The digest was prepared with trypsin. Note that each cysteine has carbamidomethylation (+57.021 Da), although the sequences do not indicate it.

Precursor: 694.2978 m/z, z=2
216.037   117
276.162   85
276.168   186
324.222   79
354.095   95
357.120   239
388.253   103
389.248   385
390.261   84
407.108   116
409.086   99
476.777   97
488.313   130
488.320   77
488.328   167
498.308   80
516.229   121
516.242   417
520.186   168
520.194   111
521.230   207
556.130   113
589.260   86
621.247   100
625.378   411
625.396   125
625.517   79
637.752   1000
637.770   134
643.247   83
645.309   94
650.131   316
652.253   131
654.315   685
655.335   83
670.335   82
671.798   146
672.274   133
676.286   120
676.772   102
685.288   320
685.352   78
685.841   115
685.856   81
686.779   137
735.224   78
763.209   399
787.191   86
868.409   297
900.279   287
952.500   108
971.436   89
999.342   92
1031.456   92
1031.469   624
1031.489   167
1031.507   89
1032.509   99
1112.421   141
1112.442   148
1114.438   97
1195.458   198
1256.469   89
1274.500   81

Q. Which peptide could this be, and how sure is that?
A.
- IY[Phospho]YY[Phospho]HVITR, probability 0.99

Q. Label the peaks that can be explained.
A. 276.17 (y2); 389.25 (y3); 488.32 (y4); 625.38 (y5); 868.41 (y6); 1031.47 (y7); 516.24 (y7(2+)); 1274.50 (y8); 637.75 (y8(2+)); 357.12 (b2); 520.19 (b3); 763.21 (b4); 900.28 (b5); 999.34 (b6); 1112.42 (b7); 1195.46 (b8-H2O); 735.22 (a4); 645.31 (prec-H3PO4(2+)); 685.29 (prec-H2O(2+)); 650.13 (internal Y[Phospho]YY[Phospho]); 787.19 (internal Y[Phospho]YY[Phospho]H)

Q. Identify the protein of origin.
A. Histone-lysine N-methyltransferase SETD2 (SETD2, Q9BYW2), residues 2405 to 2413.

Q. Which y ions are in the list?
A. y2, y3, y4, y5, y6, y7 and y8.